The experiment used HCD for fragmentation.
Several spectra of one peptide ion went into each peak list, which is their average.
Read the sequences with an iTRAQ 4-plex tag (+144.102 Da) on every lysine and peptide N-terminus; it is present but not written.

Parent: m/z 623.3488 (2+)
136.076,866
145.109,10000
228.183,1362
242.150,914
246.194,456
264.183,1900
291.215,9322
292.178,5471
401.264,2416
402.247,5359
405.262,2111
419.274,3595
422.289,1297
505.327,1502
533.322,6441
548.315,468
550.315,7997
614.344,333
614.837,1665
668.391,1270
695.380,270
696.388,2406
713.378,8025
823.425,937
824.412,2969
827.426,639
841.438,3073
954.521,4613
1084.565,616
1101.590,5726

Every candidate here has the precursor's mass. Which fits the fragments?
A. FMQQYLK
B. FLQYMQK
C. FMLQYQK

Answer: B, FLQYMQK.

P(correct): 99%
Fragment annotation:
ion	m/z
y1	291.22
y2	419.27
y3	550.32
y4	713.38
y5	841.44
y6	954.52
b1	292.18
b2	405.26
b3	533.32
b4	696.39
b5	827.43
y2-18	401.26
y2-17	402.25
y5-17	824.41
a1	264.18
a3	505.33
a4	668.39
parent-18^2	614.34
parent-17^2	614.84
int(LQ)	242.15
imm. Y	136.08
cleaved tag	145.11